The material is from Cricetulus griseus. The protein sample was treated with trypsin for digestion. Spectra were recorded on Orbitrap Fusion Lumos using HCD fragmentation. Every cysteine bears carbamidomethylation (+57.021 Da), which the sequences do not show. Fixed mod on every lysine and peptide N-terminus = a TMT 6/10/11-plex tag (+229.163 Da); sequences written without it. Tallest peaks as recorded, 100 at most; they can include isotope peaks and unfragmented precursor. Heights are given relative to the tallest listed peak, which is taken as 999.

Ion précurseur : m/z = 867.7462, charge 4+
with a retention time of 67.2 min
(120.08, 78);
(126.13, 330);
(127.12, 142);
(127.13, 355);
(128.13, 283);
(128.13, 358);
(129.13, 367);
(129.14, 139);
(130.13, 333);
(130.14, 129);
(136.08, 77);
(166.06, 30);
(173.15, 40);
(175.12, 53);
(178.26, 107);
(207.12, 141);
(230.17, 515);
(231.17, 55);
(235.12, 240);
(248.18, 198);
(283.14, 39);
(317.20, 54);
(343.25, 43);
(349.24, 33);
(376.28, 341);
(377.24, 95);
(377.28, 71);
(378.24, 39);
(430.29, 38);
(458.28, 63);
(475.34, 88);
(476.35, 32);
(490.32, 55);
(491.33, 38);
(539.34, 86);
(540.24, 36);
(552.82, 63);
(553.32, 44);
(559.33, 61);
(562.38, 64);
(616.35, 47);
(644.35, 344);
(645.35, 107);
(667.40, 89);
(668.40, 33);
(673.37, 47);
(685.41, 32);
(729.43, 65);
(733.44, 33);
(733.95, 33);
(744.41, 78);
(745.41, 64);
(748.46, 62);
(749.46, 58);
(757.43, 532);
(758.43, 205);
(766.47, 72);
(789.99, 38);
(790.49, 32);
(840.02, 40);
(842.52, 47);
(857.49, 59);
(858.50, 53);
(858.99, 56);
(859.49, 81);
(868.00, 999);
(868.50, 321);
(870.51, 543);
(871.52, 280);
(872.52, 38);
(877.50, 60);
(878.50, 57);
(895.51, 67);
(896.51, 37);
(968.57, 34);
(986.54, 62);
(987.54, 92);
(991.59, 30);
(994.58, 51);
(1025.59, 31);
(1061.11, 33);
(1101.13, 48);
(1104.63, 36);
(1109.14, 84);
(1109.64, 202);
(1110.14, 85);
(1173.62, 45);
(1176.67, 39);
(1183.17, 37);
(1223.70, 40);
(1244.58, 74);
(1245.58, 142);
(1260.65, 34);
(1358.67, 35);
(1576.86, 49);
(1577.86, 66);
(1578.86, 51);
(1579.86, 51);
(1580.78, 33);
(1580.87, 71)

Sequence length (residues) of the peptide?
Peptide length = 24 residues.

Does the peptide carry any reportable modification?
No, nothing to report.

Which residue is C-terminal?
The residue is lysine (K).

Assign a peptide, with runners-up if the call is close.
LDGEIIPHFPANQEVLNKVEVQYK (99%)

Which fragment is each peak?
ion	m/z
imm(F)	120.08
tag reporter	126.13
tag reporter	127.12
tag reporter	127.13
tag reporter	128.13
tag reporter	128.13
tag reporter	129.13
tag reporter	129.14
tag reporter	130.13
tag reporter	130.14
imm(Y)	136.08
int(PH-CO)	207.12
intact tag	230.17
intact tag 13C	231.17
int(PH)	235.12
int(PAN)	283.14
b1	343.25
y1	376.28
y1 13C	377.28
a2	430.29
b2	458.28
y2	539.34
int(PANQE)	540.24
b8++	552.82
b8++ 13C	553.32
a4	616.35
b4	644.35
b4 13C	645.35
y3	667.40
y3 13C	668.40
a5	729.43
y8++	733.44
y8++ 13C	733.95
y4-H2O	748.46
y4-H2O 13C	749.46
b5	757.43
b5 13C	758.43
y4	766.47
y9++	789.99
y9++ 13C	790.49
a6	842.52
b6	870.51
b6 13C	871.52
b6 13C2	872.52
y5-H2O	877.50
y5-H2O 13C	878.50
y5	895.51
y5 13C	896.51
y6	994.58
b8	1104.63
y15++	1109.14
y15++ 13C	1109.64
y15++ 13C2	1110.14

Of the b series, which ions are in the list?
b1, b2, b4, b5, b6 and b8.

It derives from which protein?
Adenylosuccinate synthetase isozyme 2 (ADSS, V5QSN9), residues 380 to 403; number of other genes with the same peptide: 1.

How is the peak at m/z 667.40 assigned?
The signal at m/z 667.40 corresponds to y3, namely the last 3 residues (QYK), charge 1+.

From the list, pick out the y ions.
y1, y2, y3, y4, y5, y6, y8, y9 and y15.